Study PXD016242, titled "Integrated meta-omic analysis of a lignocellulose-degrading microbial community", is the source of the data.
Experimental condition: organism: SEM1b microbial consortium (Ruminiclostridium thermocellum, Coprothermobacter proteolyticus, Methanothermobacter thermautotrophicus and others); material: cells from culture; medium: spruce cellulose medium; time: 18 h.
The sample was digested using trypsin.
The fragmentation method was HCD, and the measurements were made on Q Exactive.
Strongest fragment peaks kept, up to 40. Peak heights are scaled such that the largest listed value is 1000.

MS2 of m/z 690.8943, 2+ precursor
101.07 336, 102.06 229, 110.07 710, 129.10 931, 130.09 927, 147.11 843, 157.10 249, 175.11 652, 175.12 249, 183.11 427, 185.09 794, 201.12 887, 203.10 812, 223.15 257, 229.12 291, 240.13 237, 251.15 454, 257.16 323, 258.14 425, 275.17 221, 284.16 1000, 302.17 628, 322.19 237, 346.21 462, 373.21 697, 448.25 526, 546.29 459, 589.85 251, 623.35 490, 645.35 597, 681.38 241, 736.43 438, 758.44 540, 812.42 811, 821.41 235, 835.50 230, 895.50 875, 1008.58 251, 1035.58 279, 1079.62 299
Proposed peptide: TTVALHVIAEAQK - favoured, 65%; alternatively TTVALHIVAEAQK - outside chance, 35%
Annotation for the leading candidate: {"b3-H2O": 284.16, "y1-H2O": 129.10, "y1-NH3": 130.09, "internal TV": 201.12, "y8": 895.50, "y1": 147.11, "b2": 203.10, "b2-H2O": 185.09, "immonium H": 110.07, "b4": 373.21, "a2": 175.11, "b3": 302.17, "y7": 758.44, "y8 2+": 448.25, "b6": 623.35, "y3": 346.21, "y5": 546.29, "internal LH": 251.15, "internal TV-H2O": 183.11, "y2-NH3": 258.14, "immonium Q": 101.07, "y2-H2O": 257.16, "y10": 1079.62, "b10": 1035.58, "internal LH-CO": 223.15, "y9": 1008.58, "y11 2+": 589.85, "internal ALH": 322.19, "b8": 835.50, "immonium E": 102.06, "y2": 275.17}